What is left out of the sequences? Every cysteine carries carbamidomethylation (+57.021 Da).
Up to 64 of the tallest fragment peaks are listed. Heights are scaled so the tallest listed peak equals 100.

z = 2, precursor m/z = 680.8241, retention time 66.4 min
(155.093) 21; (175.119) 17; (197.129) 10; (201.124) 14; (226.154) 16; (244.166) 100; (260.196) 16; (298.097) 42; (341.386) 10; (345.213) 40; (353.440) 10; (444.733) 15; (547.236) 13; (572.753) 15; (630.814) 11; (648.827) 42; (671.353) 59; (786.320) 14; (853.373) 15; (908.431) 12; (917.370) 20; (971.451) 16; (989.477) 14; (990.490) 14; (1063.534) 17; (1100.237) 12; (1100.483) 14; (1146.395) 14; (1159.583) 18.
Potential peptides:
1. HCIEM[Oxidation]VMVTPK, probability 90%
2. HCIEMVM[Oxidation]VTPK, probability 10%
The peaks do not settle the modification site.
Mods: oxidation on M5 | Elemental formula: C57H97N15O17S3 | Theoretical neutral mass: 1359.6349 Da | Cleavages seen: 5 of 10 | Protein match: Ferredoxin oxidoreductase 2 subunit ForD (forD2, O67232) | Protein's organism: Aquifex aeolicus | Order taken from the database: H1-C2, I3-V6, P10-K11
Identified fragments (top candidate): [(244.166, "y2+"), (298.097, "b2+"), (648.827, "parent-CH4SO++"), (345.213, "y3+"), (917.370, "b7+"), (1159.583, "y10-CH4SO+"), (226.154, "y2-H2O+"), (853.373, "b7-CH4SO+"), (786.320, "b6+")]

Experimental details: Sample source (organism): Aquifex aeolicus. The digesting enzyme was trypsin. Note that the data were acquired on Q Exactive with HCD fragmentation.